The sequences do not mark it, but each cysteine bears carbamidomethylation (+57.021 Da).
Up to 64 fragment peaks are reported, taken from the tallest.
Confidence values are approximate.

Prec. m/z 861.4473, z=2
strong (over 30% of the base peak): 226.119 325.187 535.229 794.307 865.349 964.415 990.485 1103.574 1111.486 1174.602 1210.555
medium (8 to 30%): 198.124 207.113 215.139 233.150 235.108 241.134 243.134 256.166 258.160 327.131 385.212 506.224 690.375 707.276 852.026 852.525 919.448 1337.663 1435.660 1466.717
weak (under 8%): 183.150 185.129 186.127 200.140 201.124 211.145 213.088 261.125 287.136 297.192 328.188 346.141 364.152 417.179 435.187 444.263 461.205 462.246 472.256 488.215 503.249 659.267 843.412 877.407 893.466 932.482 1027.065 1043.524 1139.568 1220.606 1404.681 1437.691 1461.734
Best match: AAIEYAIANDRDSVTL
ID confidence: fairly high
Next best: nothing close
Modifications: none | Theoretical neutral mass: 1720.8632 Da | Precursor mass error: +9.8 ppm | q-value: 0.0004 | Neutral mass: 1720.880 Da | Peptide ends: one end was not made by the enzyme | Residues the ladder does not order: A1-I3, N9-D10, R11-V14, T15-L16
Peak assignments: y2-H2O at 215.139; y2 at 233.150; b3 at 256.166; internal EYA-H2O at 346.141; internal EYA at 364.152; b4 at 385.212; y6 at 690.375; y8 at 919.448; y9 at 990.485; y10 at 1103.574; y11 at 1174.602; y12 at 1337.663; y13 at 1466.717

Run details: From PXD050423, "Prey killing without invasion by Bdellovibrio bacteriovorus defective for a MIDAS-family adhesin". Experimental condition: organism: Escherichia coli prey with Bdellovibrio bacteriovorus predator; strain: B. bacteriovorus HD100 Δbd0875 on E. coli S17-1; material: empty bdelloplasts enriched by Percoll gradient; genotype: predator deletion of bd0875 (MIDAS adhesin). Proteolysis: trypsin. MS/MS on Q Exactive, fragmentation by HCD.